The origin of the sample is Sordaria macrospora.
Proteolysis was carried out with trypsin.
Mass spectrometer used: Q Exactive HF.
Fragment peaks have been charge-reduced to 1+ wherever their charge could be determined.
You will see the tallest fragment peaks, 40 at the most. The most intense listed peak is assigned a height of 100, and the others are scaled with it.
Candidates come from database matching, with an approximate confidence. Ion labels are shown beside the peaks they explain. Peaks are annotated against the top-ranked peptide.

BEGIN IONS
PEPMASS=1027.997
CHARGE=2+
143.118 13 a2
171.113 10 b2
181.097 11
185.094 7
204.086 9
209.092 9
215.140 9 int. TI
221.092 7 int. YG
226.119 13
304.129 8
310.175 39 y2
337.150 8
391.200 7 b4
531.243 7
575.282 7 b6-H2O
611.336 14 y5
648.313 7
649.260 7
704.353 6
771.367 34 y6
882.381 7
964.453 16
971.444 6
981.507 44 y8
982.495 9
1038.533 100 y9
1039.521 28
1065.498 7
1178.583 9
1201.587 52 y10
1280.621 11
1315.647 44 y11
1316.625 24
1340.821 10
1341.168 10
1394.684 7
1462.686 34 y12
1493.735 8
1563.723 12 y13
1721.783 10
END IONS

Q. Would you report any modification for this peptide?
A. Yes. Present: carbamidomethylation on C13.

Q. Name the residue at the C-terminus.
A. K (lysine).

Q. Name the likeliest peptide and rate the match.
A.
  AVYGTTFNYGPIC(+57.02)STIYK, 99%

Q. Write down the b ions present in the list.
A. b2 and b4.

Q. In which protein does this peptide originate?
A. Peptidase M14 domain-containing protein (SMACR_02021, A0A8S8ZUH1), residues 349 to 366.

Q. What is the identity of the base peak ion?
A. That peak, m/z 1038.533, is y9: the last 9 residues (GPICSTIYK), charge 1+.

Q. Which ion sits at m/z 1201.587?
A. m/z: 1201.587 | Ion: y10 | Description: the last 10 residues (YGPICSTIYK), charge 1+